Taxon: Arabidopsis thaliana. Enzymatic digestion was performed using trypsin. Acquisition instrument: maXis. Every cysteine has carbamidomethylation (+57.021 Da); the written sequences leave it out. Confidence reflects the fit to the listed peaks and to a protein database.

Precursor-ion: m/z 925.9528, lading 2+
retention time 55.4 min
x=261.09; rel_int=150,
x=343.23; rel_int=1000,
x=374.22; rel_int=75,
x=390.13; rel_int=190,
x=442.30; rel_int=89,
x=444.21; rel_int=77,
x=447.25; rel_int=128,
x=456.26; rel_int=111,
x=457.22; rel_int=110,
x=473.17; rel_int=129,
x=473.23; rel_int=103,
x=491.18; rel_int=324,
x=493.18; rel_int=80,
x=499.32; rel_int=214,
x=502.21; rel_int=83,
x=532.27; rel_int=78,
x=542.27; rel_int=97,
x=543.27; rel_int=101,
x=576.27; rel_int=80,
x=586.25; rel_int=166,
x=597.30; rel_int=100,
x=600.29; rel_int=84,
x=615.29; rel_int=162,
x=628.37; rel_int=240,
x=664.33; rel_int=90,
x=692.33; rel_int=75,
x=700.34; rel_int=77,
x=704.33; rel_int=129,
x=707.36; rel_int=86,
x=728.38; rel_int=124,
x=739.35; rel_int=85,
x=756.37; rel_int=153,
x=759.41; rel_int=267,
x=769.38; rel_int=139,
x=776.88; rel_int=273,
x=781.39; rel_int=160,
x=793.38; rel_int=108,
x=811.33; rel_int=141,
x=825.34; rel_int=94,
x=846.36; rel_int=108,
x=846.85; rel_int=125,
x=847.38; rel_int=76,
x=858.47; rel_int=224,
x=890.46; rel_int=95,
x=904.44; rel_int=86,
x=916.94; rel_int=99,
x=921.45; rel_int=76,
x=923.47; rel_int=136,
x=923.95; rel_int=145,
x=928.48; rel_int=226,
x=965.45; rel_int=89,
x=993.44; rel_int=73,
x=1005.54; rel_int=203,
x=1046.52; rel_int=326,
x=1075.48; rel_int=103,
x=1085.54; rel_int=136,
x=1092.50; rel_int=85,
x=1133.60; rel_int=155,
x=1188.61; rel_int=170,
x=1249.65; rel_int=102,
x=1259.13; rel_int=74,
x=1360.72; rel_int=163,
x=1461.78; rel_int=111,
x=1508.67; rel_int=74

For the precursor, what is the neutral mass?
By the relation M = (m/z − 1.00728) × 2, M is 1849.891 Da.

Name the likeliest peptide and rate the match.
{"MEETLNQFVMEGVPVK": "high, 99%"}

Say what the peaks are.
| m/z | ion |
|---|---|
| 261.09 | b2 |
| 343.23 | y3 |
| 390.13 | b3 |
| 442.30 | y4 |
| 473.17 | b4-H2O |
| 491.18 | b4 |
| 499.32 | y5 |
| 586.25 | b5-H2O |
| 628.37 | y6 |
| 759.41 | y7 |
| 846.36 | b7 |
| 858.47 | y8 |
| 916.94 | precursor-H2O(2+) |
| 993.44 | b8 |
| 1005.54 | y9 |
| 1075.48 | b9-NH3 |
| 1092.50 | b9 |
| 1133.60 | y10 |
| 1360.72 | y12 |
| 1461.78 | y13 |
| 1508.67 | b13 |

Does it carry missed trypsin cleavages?
None present.

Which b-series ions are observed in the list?
b2, b3, b4, b7, b8, b9 and b13.